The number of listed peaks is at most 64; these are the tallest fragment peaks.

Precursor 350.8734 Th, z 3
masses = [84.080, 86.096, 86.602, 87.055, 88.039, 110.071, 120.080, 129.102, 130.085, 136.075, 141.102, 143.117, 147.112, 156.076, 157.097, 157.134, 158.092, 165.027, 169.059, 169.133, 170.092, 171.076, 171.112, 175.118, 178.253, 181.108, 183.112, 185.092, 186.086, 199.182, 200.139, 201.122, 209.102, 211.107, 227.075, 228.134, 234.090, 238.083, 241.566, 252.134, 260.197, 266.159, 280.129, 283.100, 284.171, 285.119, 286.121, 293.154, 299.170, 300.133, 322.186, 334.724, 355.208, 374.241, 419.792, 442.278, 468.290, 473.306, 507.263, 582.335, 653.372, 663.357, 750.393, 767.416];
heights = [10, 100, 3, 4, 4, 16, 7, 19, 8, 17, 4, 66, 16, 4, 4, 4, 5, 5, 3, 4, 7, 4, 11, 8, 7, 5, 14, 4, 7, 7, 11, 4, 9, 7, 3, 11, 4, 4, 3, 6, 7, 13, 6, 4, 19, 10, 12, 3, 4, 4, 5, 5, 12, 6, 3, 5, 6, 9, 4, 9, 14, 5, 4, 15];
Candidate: GLINANLAHK, near certain, 99%
Calculated monoisotopic mass: 1049.5982 Da; Share of listed intensity explained: 64%; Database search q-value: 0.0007; Order not fixed by the main ion series: G1-L2
Labelled peaks: 86.096 is Imm-L/I; 143.117 is a2; 284.171 is y2; 129.102 is y1-18; 110.071 is Imm-H; 147.112 is y1; 767.416 is y7; 653.372 is y6; 266.159 is y2-18; 355.208 is y3; 228.134 is int. IN; 200.139 is int. IN-28; 171.112 is b2; 84.080 is Imm-K-17; 209.102 is int. AH; 582.335 is y5; 130.085 is y1-17; 186.086 is int. NA; 468.290 is y4; 322.186 is int. LAH; 158.092 is int. NA-28; 181.108 is int. AH-28; 750.393 is y7-17; 299.170 is int. INA; 87.055 is Imm-N

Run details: Conditions of this sample: organism: Saccharomyces cerevisiae. Proteolysis was carried out with trypsin. The peptide ions were fragmented by HCD.